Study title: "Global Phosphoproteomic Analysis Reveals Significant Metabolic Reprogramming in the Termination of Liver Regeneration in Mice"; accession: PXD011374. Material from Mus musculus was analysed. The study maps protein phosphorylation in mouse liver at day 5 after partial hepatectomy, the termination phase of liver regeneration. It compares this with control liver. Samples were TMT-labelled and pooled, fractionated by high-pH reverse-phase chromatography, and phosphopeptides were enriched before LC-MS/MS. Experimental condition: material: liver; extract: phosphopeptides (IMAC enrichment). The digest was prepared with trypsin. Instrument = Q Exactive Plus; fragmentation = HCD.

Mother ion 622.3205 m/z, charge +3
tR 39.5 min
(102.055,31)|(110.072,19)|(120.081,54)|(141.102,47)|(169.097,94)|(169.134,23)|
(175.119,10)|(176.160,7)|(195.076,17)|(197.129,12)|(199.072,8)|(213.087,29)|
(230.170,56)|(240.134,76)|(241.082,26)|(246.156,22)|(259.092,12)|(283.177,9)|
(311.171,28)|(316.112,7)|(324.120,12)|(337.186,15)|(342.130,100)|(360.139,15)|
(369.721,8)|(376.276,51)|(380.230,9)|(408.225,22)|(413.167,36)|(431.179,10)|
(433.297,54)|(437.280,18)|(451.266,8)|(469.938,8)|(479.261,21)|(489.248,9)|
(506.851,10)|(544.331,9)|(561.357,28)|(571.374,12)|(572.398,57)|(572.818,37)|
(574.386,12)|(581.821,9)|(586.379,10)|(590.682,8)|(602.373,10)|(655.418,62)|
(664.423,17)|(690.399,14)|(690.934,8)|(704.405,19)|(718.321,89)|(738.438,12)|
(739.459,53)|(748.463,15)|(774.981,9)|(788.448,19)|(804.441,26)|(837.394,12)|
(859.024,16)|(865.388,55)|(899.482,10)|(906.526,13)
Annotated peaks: 718.321 [b5], 230.170 [intact tag], 865.388 [b6], 120.081 [imm(F)], 433.297 [y2], 376.276 [y1], 102.055 [imm(E)], 561.357 [y3], 311.171 [internal-PVN], 804.441 [y5], 337.186 [y4-NH3++], 690.399 [y4], 837.394 [a6], 489.248 [b3], 544.331 [y3-NH3]
ID: (tmt)-SGDNDFPVNEQGK(tmt)
Confidence: high
Mods: a TMT 6/10/11-plex tag on the N-terminus and a TMT 6/10/11-plex tag on K13
Calculated monoisotopic mass: 1863.9369 Da
Matched intensity: 32%
Bond coverage: 8 of 12
From protein: Aldo-keto reductase family 1 member C13 (Akr1c13, Q8VC28)
Residues: 124-136
Order not fixed by the main ion series: S1-D3, N4-D5, P7-V8